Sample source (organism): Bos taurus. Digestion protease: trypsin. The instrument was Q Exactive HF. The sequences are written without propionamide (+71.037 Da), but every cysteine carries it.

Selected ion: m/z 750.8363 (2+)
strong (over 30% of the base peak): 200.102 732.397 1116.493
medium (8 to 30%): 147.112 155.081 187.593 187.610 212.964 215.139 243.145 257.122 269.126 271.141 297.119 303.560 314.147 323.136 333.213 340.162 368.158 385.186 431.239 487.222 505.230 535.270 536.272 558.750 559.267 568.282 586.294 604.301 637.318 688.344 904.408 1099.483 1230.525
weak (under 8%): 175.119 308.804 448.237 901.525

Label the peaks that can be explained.
- 175.12: y1 +R
- 431.24: y3 +QQ
- 688.34: y5 +EQ
- 904.41: y7 +SE
- 1116.49: y9 +PD
- 558.75: y9(2+)
- 1230.53: y10 +N
- 200.10: b3 +GAA
- 271.14: b4 +A
- 385.19: b5 +N
- 1099.48: y9-NH3
- 368.16: b5-NH3
- 243.15: a4
- 257.12: int(QQ)

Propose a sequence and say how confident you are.
#1 GAAANPDSEEQQQR, 99%

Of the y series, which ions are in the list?
y1, y3, y5, y7, y9 and y10.

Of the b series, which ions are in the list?
b3, b4 and b5.